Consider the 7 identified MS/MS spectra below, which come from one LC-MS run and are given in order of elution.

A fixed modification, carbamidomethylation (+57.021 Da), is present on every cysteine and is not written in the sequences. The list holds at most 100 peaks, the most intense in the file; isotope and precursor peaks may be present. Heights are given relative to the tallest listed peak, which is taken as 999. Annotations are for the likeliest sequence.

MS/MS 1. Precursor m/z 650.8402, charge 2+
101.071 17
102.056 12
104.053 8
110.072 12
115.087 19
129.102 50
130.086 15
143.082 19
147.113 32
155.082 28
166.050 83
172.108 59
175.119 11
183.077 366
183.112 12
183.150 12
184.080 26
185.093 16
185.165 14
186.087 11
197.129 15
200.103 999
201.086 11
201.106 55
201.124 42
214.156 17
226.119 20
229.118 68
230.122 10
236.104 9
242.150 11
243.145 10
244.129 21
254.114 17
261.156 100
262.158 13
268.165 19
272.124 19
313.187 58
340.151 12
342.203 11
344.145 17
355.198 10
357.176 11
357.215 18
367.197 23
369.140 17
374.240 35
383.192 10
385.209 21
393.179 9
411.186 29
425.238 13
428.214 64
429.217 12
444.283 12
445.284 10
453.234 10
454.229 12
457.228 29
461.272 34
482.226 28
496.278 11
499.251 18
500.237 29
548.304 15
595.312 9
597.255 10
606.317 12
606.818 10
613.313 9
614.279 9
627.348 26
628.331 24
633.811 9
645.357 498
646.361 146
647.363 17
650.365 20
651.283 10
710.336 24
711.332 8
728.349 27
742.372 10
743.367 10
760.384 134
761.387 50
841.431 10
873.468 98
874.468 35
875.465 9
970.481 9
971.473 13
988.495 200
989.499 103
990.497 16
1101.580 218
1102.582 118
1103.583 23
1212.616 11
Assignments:
200.103,b2
645.357,y6
183.077,b2-NH3
1101.580,y10
988.495,y9
646.361,y6 M+1
760.384,y7
1102.582,y10 M+1
989.499,y9 M+1
261.156,y2
873.468,y8
229.118,int. ID
428.214,b4
172.108,a2
313.187,b3
201.106,b2 M+1
761.387,y7 M+1
129.102,y1-H2O
201.124,int. SI
874.468,y8 M+1
374.240,y3
461.272,y4
147.113,y1
411.186,b4-NH3
457.228,int. IDID
184.080,b2-NH3 M+1
627.348,y6-H2O
628.331,y6-NH3
1103.583,y10 M+2
244.129,y2-NH3
385.209,int. PSSI
272.124,int. PSS
357.215,y3-NH3
499.251,int. PSSIN
101.071,Imm-Q
344.145,int. DID
647.363,y6 M+2
214.156,int. QI-CO
254.114,int. PSS-H2O
990.497,y9 M+2
185.093,int. PS
548.304,y5
130.086,y1-NH3
262.158,y2 M+1
971.473,y9-NH3
606.317,y11-H2O 2+
429.217,b4 M+1
183.112,int. SI-H2O
342.203,int. IDI
357.176,int. QID
1212.616,y11-NH3
242.150,int. QI
742.372,y7-H2O
606.818,y11-H2O 2+ M+1
243.145,y2-H2O
230.122,int. ID M+1
970.481,y9-H2O
875.465,y8 M+2
Best match: AQIDIDPSSINK (confidence 99%)
Calculated mass: 1299.6670 Da
Mass error: -0.9 ppm
Matched intensity: 86%
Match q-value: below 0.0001
Organism: Paracoccus denitrificans
Neutral mass: 1299.666 Da
Residues the ladder does not order: A1-Q2

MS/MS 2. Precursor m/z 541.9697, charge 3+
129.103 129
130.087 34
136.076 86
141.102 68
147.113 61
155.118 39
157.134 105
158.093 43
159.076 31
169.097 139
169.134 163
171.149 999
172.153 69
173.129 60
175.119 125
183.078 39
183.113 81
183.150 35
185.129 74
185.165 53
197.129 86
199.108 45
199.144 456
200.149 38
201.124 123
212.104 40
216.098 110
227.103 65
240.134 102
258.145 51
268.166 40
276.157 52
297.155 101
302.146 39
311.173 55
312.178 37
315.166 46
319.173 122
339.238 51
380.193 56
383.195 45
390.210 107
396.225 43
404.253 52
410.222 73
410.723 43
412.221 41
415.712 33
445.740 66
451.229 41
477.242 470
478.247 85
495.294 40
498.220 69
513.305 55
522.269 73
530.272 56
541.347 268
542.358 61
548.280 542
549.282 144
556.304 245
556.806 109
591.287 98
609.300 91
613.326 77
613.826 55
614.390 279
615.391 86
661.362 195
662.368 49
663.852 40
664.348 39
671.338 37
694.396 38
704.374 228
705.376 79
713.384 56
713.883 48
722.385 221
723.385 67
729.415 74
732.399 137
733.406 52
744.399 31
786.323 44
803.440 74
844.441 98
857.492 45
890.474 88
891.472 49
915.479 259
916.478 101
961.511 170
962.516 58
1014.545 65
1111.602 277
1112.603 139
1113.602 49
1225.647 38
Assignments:
171.149,a2
199.144,b2
614.390,y5
1111.602,y10
915.479,y8
556.304,y10 2+
704.374,y13-H2O 2+
1112.603,y10 M+1
129.103,y1-H2O
556.806,y10 2+ M+1
297.155,int. VTN-H2O
916.478,y8 M+1
844.441,y7
615.391,y5 M+1
613.326,y11 2+
729.415,y6
498.220,int. PVADD
172.153,a2 M+1
1014.545,y9
147.113,y1
713.384,y13 2+
613.826,y11 2+ M+1
311.173,int. NPV
513.305,b5
276.157,y2
404.253,y3
339.238,int. PLK
258.145,y2-H2O
1113.602,y10 M+2
713.883,y13 2+ M+1
315.166,int. VTN
383.195,int. PVAD
412.221,int. VTNP
268.166,int. PVA
663.852,y12 2+
495.294,b5-H2O
664.348,y12 2+ M+1
1225.647,y11
200.149,b2 M+1
130.087,y1-NH3
Best match: VVVTNPVADDPLKEK (confidence 99%)
Calculated mass: 1622.8879 Da
Mass error: -0.4 ppm
Matched intensity: 46%
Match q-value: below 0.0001
Organism: Paracoccus denitrificans
Neutral mass: 1622.887 Da
Residues the ladder does not order: P11-L12
Probable second peptide in the scan: IEHAASLPAALASAGSR/3 at m/z 541.29, with y1 175.119, y3 319.173, b3 380.193, y4 390.210, b4 451.229, y5 477.242, b5 522.269, y6 548.280, b6 609.300, y7 661.362, b7 722.385, y8 732.399, y9 803.440, b9 890.474, b10 961.511

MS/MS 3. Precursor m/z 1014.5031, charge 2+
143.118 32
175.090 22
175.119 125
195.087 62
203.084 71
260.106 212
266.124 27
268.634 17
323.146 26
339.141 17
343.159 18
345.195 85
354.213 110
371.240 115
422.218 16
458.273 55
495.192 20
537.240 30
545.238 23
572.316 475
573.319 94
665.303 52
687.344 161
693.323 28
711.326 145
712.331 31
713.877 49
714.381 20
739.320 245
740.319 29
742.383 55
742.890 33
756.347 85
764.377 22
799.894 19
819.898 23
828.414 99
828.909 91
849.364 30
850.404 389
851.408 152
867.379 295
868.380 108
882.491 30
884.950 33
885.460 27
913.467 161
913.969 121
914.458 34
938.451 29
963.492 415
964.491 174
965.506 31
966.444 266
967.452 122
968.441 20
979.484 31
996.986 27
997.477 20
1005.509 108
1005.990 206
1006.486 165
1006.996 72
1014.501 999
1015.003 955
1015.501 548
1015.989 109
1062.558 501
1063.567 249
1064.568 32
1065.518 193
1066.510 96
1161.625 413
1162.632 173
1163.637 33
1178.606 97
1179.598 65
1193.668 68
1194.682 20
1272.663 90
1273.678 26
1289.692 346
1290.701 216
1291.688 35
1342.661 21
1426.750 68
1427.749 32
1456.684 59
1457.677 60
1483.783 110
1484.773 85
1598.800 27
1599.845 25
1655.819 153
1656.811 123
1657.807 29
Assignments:
1014.501,prec 2+
1015.003,prec 2+ M+1
1015.501,prec 2+ M+2
1062.558,y9
572.316,y5
963.492,y8
1161.625,y10
850.404,y7
1289.692,y11
867.379,b9
966.444,b10
1063.567,y9 M+1
739.320,b8
1290.701,y11 M+1
260.106,b3
1005.990,prec-NH3 2+
1065.518,b11
964.491,y8 M+1
1162.632,y10 M+1
1006.486,prec-NH3 2+ M+1
913.467,y17 2+
687.344,y6
1655.819,y15
851.408,y7 M+1
711.326,a8
175.119,y1
1656.811,y15 M+1
967.452,b10 M+1
913.969,y17 2+ M+1
371.240,y3
1483.783,y13
354.213,y3-NH3
1005.509,prec-H2O 2+
868.380,b9 M+1
828.414,y15 2+
1178.606,b12
573.319,y5 M+1
828.909,y15 2+ M+1
1272.663,y11-NH3
1006.996,prec-NH3 2+ M+2
203.084,b2
1426.750,y12
195.087,int. GH
1457.677,b14 M+1
1456.684,b14
458.273,y4
742.383,y13 2+
713.877,y12 2+
884.950,y16 2+
1163.637,y10 M+2
742.890,y13 2+ M+1
1064.568,y9 M+2
1427.749,y12 M+1
712.331,a8 M+1
849.364,b9-H2O
1657.807,y15 M+2
740.319,b8 M+1
938.451,a10
1598.800,y14
266.124,int. HQ
323.146,int. GHQ
545.238,b6
819.898,y15-NH3 2+
175.090,a2
714.381,y12 2+ M+1
799.894,y14 2+
343.159,int. GIGD
422.218,int. GHQV
Best match: AMGIGDGHQVVIYDNSPVR (confidence 99%)
Calculated mass: 2026.9895 Da
Mass error: +1.1 ppm
Matched intensity: 90%
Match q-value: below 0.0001
Organism: Paracoccus denitrificans
Neutral mass: 2026.992 Da
Residues the ladder does not order: A1-M2, P17-V18

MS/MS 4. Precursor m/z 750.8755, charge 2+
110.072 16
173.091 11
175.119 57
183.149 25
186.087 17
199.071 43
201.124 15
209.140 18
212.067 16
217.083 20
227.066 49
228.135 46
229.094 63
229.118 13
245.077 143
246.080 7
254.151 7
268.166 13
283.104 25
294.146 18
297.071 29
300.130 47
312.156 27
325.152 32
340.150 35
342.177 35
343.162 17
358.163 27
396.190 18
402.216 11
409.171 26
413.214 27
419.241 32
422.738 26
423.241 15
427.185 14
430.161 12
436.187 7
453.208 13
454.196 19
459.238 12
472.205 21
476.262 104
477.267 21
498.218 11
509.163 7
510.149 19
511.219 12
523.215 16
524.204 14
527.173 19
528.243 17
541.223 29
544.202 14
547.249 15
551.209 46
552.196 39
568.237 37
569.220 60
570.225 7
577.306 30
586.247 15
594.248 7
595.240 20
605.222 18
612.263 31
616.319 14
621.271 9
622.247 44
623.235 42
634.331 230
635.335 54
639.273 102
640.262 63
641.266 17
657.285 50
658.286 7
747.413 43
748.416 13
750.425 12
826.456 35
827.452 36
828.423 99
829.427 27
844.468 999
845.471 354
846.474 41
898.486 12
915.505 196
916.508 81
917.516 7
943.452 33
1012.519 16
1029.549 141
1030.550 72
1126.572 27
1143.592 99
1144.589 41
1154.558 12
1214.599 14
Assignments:
844.468,y8
845.471,y8 M+1
634.331,y6
915.505,y9
245.077,b2
1029.549,y10
476.262,y4
639.273,b6-H2O
1143.592,y11
916.508,y9 M+1
1030.550,y10 M+1
640.262,b6-NH3
229.094,int. NN
569.220,b5-NH3
175.119,y1
635.335,y6 M+1
657.285,b6
227.066,b2-H2O
300.130,int. NNA
228.135,int. LN
747.413,y7
1144.589,y11 M+1
846.474,y8 M+2
568.237,b5-H2O
827.452,y8-H2O M+1
826.456,y8-H2O
342.177,int. LNN
340.150,b3-H2O
419.241,y3
577.306,y5
413.214,int. LNNA
358.163,b3
1126.572,y11-NH3
422.738,y8 2+
472.205,b4
477.267,y4 M+1
217.083,a2
454.196,b4-H2O
641.266,b6-NH3 M+1
343.162,int. DLN
186.087,int. NA
1012.519,y10-NH3
201.124,int. DL-CO
586.247,b5
423.241,y8 2+ M+1
616.319,y6-H2O
268.166,int. PIG
229.118,int. DL
748.416,y7 M+1
898.486,y9-NH3
459.238,y4-NH3
402.216,y3-NH3
570.225,b5-NH3 M+1
917.516,y9 M+2
658.286,b6 M+1
246.080,b2 M+1
Best match: EDLNNAPIGTGPFR (confidence 99%)
Calculated mass: 1499.7369 Da
Mass error: -0.3 ppm
Matched intensity: 79%
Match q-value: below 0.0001
Organism: Paracoccus denitrificans
Neutral mass: 1499.736 Da
Residues the ladder does not order: E1-D2, P12-F13
Probable second peptide in the scan: ATLGTLDPAIGEGER/2 at m/z 750.39, with b2 173.091, y5 547.249, y8 828.423, y9 943.452, y12 1214.599

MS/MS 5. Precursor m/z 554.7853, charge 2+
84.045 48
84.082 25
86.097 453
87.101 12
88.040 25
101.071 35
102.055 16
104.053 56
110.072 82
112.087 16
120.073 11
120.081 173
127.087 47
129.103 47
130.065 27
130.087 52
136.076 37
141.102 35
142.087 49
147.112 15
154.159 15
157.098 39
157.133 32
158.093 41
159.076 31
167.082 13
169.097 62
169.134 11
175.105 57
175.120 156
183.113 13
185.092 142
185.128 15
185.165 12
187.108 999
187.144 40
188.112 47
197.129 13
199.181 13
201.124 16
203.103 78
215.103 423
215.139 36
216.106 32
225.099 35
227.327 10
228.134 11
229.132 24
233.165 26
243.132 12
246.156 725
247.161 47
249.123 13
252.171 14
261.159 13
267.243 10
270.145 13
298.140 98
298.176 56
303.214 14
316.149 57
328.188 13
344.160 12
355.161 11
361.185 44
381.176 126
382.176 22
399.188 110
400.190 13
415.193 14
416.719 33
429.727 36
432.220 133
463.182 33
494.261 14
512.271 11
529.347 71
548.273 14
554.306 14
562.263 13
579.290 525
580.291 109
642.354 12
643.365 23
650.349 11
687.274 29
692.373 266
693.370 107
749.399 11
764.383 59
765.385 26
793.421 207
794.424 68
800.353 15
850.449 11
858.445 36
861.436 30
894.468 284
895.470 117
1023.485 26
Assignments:
187.108,a2
246.156,y2
579.290,y5
86.097,Imm-L/I
215.103,b2
894.468,y8
692.373,y6
793.421,y7
120.081,Imm-F
175.120,y1
185.092,int. TT-H2O
432.220,y4
895.470,y8 M+1
399.188,b4-H2O
580.291,y5 M+1
693.370,y6 M+1
298.140,b3-H2O
203.103,int. TT
794.424,y7 M+1
316.149,b3
188.112,a2 M+1
247.161,y2 M+1
361.185,y3
158.093,y1-NH3
187.144,int. TL-CO
215.139,int. TL
216.106,b2 M+1
233.165,int. LF-CO
88.040,a1
229.132,y2-NH3
201.124,int. VT
112.087,Imm-R-NH3
415.193,y4-NH3
562.263,y5-NH3
183.113,int. VT-H2O
197.129,int. TL-H2O
261.159,int. LF
400.190,b4-H2O M+1
344.160,y3-NH3
87.101,Imm-L/I M+1
512.271,b5-H2O
Best match: DVTTLFADAR (confidence 99%)
Calculated mass: 1107.5560 Da
Mass error: +0.0 ppm
Matched intensity: 77%
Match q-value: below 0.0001
Organism: Paracoccus denitrificans
Neutral mass: 1107.556 Da
Residues the ladder does not order: D1-V2

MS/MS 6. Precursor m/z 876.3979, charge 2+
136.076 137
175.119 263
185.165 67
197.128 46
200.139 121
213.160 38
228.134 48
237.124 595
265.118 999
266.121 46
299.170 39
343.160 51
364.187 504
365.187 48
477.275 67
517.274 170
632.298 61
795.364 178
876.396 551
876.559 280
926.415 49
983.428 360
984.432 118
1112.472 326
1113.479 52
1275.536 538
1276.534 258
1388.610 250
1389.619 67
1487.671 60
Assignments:
265.118,b2
237.124,a2
1275.536,y10
364.187,b3
983.428,y8
1112.472,y9
175.119,y1
1276.534,y10 M+1
1388.610,y11
795.364,y6
517.274,y4
136.076,Imm-Y
200.139,int. IN-CO
984.432,y8 M+1
477.275,b4
185.165,int. VI-CO
1389.619,y11 M+1
632.298,y5
1487.671,y12
1113.479,y9 M+1
343.160,int. DIN
926.415,y7
365.187,b3 M+1
228.134,int. IN
266.121,b2 M+1
213.160,int. VI
Best match: TYVIYEGMYDINDR (confidence 99%)
Calculated mass: 1750.7872 Da
Mass error: -3.4 ppm
Matched intensity: 86%
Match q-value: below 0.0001
Organism: Paracoccus denitrificans
Neutral mass: 1750.781 Da
Residues the ladder does not order: T1-Y2, I11-D13

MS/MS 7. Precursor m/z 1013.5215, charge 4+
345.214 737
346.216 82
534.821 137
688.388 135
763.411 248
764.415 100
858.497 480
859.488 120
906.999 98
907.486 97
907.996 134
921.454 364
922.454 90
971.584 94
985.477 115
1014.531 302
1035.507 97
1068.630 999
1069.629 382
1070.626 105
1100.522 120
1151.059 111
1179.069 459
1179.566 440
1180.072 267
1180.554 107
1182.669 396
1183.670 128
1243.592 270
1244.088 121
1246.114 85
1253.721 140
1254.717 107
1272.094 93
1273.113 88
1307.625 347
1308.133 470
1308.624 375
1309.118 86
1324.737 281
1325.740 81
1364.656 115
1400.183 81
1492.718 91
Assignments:
1068.630,y10
345.214,y3
858.497,y8
1308.133,b22 2+ M+1
1179.069,b20 2+
1179.566,b20 2+ M+1
1182.669,y11
1069.629,y10 M+1
1308.624,b22 2+ M+2
921.454,b8
1307.625,b22 2+
1324.737,y13
1180.072,b20 2+ M+2
1253.721,y12
534.821,y10 2+
688.388,y6
1183.670,y11 M+1
1254.717,y12 M+1
1070.626,y10 M+2
907.486,y24 3+
1035.507,b17 2+
971.584,y9
1272.094,b21 2+
922.454,b8 M+1
1309.118,b22 2+ M+3
346.216,y3 M+1
1325.740,y13 M+1
Best match: WAQEHLGVPVVDHWWQTETGWAIAANPIGIETLPTK (confidence 90%)
Calculated mass: 4050.0428 Da
Mass error: +3.5 ppm
Matched intensity: 76%
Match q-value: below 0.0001
Organism: Paracoccus denitrificans
Neutral mass: 4050.057 Da
Residues the ladder does not order: W1-V8, P9-D12, H13-T17, E18-G20, G29-I30, E31-L33, P34-K36

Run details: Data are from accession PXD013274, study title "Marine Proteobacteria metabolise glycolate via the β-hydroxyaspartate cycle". The biological source of the sample is Paracoccus denitrificans PD1222. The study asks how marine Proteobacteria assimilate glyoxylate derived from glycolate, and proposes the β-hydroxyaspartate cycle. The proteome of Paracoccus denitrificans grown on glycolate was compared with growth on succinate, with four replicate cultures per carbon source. The protease here was trypsin. Spectra were acquired on Q Exactive.